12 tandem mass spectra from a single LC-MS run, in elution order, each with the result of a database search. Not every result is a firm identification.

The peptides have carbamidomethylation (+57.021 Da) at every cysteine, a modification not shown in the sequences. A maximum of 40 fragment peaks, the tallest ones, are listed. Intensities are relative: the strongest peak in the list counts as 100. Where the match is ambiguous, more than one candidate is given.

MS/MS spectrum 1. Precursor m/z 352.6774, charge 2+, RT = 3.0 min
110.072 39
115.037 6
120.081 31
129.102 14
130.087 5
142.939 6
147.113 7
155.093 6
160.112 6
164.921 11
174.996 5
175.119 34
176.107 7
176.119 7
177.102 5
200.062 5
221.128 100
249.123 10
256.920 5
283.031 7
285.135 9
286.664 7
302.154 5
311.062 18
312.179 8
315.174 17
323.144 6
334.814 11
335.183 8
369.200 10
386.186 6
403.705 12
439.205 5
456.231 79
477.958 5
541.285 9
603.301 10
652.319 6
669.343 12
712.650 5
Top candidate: not identified

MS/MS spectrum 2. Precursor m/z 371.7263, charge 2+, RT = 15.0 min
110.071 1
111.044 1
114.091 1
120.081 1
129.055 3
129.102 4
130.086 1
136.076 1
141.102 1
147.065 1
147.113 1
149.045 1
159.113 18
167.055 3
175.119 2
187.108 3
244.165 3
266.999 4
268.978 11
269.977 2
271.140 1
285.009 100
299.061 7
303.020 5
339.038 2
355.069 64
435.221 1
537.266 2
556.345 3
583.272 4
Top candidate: SVAIQPK - doubtful, 35%
Peak labels:
* 159.113 = a2
* 129.102 = y1-H2O
* 187.108 = b2
* 556.345 = y5
* 244.165 = y2
* 147.113 = y1
* 130.086 = y1-NH3

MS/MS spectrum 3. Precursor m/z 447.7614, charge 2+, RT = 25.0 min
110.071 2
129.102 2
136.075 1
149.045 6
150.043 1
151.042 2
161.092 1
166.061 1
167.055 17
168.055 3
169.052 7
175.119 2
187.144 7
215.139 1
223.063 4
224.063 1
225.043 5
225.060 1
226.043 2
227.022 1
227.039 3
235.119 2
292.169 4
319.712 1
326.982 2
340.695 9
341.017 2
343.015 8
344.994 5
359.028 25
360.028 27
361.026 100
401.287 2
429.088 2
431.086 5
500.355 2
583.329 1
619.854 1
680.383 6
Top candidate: TLPHALSR - doubtful, 30%
Peak labels:
* 340.695 = y6^2
* 187.144 = a2
* 680.383 = y6
* 292.169 = y5^2
* 175.119 = y1
* 110.071 = imm H
* 583.329 = y5
* 215.139 = b2

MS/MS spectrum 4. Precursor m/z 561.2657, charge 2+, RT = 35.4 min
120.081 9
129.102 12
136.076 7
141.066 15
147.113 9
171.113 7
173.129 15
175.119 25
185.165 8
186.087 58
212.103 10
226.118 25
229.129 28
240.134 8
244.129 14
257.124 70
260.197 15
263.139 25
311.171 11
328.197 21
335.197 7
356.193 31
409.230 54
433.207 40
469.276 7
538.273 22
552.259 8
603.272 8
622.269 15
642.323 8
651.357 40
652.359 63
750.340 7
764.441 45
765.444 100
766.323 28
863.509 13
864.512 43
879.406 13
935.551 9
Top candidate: QGSVFSPEDR - tentative, 55%
Peak labels:
* 186.087 = b2
* 175.119 = y1
* 120.081 = imm F
* 603.272 = y5
* 552.259 = precursor-H2O^2
* 750.340 = y6
Likely co-fragmented peptide: GGAAVILEPHR [z=2] - b4 257.124, b5 356.193, y3 409.230, b6 469.276, y4 538.273, y5 651.357, y6 764.441, y7 863.509

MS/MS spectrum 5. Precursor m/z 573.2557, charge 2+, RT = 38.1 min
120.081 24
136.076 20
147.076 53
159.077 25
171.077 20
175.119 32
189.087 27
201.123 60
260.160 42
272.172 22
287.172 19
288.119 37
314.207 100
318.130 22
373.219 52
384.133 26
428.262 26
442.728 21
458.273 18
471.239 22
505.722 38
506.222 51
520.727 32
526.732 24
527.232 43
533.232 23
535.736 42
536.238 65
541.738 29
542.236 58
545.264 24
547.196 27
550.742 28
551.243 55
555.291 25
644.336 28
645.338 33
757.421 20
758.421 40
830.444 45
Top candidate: no confident match
Some peaks fit a peptide that may have been co-isolated: TGEVLVGDPTR [z=2] - b2 159.077, y1 175.119, b3 288.119, y3 373.219, y5 545.264, y6 644.336, y7 757.421

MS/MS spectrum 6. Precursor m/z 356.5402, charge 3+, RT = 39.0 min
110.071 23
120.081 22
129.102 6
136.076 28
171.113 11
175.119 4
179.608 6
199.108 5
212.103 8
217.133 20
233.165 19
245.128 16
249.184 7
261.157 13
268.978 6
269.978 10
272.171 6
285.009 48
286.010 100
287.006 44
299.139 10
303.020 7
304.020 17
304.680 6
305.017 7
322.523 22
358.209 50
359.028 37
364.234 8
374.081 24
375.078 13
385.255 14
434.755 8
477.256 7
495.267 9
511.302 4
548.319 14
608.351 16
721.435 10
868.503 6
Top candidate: unknown

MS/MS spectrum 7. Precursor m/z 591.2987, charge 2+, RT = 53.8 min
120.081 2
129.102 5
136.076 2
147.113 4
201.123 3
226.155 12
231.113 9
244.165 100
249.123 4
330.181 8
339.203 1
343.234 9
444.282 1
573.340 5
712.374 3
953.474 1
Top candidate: DIYCAPTTLK - tentative, 60%
Peak labels:
* 343.234 = y3-H2O
* 129.102 = y1-H2O
* 147.113 = y1
* 201.123 = a2
* 136.076 = imm Y
* 444.282 = y4-H2O
* 953.474 = y8

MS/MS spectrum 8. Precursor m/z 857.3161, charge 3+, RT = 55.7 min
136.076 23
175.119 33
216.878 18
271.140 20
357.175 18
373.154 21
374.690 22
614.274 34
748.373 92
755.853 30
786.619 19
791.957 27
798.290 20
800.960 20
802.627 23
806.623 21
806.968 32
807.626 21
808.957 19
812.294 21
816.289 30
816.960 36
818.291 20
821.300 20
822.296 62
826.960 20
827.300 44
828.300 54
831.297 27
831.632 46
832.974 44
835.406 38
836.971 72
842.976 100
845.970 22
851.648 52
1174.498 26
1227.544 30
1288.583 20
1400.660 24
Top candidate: no reliable match

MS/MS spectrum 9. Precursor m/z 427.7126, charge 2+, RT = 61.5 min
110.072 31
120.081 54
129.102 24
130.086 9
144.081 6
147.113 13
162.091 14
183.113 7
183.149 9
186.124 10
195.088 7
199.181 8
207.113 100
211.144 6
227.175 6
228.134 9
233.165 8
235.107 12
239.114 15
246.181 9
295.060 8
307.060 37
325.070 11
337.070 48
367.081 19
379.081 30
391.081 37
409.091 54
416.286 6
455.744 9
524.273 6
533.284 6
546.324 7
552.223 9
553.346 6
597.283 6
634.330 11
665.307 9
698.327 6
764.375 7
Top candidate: no peptide assigned

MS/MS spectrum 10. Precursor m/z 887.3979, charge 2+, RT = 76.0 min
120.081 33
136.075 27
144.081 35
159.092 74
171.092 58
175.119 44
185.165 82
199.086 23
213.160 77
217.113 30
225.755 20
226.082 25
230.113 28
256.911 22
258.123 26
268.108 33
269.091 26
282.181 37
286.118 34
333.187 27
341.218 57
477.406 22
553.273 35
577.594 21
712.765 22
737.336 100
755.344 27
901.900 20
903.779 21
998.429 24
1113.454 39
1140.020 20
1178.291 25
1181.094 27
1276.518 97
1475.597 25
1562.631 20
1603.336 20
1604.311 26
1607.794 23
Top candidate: no reliable match

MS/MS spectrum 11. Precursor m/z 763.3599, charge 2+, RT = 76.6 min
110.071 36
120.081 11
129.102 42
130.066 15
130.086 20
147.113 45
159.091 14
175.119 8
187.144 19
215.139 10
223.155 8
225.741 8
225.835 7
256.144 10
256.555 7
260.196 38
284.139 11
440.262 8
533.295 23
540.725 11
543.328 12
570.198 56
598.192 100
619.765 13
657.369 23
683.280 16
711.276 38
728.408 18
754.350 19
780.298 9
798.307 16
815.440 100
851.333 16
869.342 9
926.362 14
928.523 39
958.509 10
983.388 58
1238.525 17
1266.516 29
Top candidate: unassigned

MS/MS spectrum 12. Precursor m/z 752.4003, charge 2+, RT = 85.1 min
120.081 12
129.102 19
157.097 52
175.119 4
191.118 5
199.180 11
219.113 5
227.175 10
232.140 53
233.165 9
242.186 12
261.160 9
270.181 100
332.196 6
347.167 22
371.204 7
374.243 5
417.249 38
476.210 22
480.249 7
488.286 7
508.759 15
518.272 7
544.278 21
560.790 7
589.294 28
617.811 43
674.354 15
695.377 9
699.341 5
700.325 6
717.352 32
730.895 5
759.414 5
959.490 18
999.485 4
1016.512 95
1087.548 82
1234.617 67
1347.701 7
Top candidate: no confident match

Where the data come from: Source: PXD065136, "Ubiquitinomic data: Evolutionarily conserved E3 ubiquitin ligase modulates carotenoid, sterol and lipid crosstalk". The sample was taken from Phaffia rhodozyma. The sample: strain: CBS 6938; material: cells; time: 12 h culture; extract: K-ε-GG ubiquitin remnant peptide enrichment. Proteins were digested with trypsin. Tandem mass spectra were obtained on Q Exactive HF-X by means of HCD fragmentation.